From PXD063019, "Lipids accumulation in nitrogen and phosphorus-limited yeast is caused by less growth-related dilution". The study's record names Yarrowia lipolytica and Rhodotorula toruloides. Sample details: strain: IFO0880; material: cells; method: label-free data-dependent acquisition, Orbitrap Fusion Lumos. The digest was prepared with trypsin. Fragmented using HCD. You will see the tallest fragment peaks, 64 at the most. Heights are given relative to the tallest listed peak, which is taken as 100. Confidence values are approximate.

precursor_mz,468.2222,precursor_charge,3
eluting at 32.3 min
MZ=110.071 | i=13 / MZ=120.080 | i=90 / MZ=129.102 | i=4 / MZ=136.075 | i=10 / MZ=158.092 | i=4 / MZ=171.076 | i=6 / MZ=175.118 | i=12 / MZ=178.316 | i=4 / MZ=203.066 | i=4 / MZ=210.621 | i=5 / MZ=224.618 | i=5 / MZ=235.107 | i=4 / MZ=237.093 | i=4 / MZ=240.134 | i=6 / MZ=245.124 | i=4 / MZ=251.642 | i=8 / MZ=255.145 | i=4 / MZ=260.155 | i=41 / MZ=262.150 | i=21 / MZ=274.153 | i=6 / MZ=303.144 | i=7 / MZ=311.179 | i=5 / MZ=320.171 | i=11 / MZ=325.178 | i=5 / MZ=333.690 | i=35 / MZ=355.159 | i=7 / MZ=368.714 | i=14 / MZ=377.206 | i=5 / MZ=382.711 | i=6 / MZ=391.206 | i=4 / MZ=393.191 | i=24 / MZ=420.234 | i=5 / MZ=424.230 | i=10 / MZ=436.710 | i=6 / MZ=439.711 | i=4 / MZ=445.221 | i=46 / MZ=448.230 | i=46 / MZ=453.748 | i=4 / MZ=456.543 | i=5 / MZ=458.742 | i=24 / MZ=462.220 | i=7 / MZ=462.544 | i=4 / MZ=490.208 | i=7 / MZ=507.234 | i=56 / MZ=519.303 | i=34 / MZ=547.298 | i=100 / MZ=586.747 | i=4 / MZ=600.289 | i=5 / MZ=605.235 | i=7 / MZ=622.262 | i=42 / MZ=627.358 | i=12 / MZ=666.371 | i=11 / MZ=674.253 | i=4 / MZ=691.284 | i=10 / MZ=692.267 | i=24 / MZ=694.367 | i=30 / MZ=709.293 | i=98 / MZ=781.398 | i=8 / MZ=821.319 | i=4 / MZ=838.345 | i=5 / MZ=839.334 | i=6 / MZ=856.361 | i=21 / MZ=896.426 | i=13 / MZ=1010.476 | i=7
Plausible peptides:
#1 YRQVFSDNMSR [confident, 99%]
Molecular formula: C59H91N19O19S; Theoretical neutral mass: 1401.6459 Da; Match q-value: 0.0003; Residues the ladder does not order: Y1-R2
Ions assigned:
120.080 → imm(F)
136.075 → imm(Y)
158.092 → y1-NH3
175.118 → y1
203.066 → int(SD)
224.618 → b3^2
235.107 → int(FS)
245.124 → y2-NH3
262.150 → y2
274.153 → b4^2
303.144 → b2-NH3
320.171 → b2
391.206 → b6^2
393.191 → y3
420.234 → a3
439.711 → b7-H2O^2
448.230 → b3
462.220 → precursor-H2O^3
462.544 → precursor-NH3^3
490.208 → y4-NH3
507.234 → y4
519.303 → a4
547.298 → b4
605.235 → y5-NH3
622.262 → y5
666.371 → a5
691.284 → y6-H2O
692.267 → y6-NH3
694.367 → b5
709.293 → y6
781.398 → b6
838.345 → y7-H2O
839.334 → y7-NH3
856.361 → y7
896.426 → b7
1010.476 → b8